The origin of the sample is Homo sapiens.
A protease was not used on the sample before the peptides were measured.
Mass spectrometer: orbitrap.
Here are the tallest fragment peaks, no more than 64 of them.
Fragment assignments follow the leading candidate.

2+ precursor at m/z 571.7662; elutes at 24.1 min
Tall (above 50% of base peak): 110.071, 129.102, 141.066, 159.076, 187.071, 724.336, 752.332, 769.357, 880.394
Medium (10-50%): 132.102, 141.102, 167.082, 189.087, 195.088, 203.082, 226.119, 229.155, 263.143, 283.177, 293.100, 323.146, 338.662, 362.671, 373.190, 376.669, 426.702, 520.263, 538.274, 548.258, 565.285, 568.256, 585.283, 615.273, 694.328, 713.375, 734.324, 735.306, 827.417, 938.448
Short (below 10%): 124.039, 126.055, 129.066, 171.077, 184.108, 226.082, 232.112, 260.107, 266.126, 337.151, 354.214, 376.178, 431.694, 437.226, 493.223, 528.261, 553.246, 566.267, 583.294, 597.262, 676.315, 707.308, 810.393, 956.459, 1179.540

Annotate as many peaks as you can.
- y1 +L, 132.102
- y2 +M, 263.143
- y4 +HQ, 528.261
- y5 +G, 585.283
- y6 +K, 713.375
- y7 +N, 827.417
- y8 +E, 956.459
- b2 +GE, 187.071
- b6, 615.273
- b7 +H, 752.332
- b7++, 376.669
- b8 +Q, 880.394
- y3-H2O, 373.190
- y5-NH3, 568.256
- y7-NH3, 810.393
- y8-H2O, 938.448
- b6-H2O, 597.262
- b7-H2O, 734.324
- b7-NH3, 735.306
- b8-H2O++, 431.694
- a2, 159.076
- a7, 724.336
- int. GH, 195.088
- int. QM-CO, 232.112
- int. QM, 260.107
- int. HQ, 266.126
- int. GHQ, 323.146
- int. NKGH, 437.226
- imm. H, 110.071

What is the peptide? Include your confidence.
GEENKGHQML
Match confidence: firm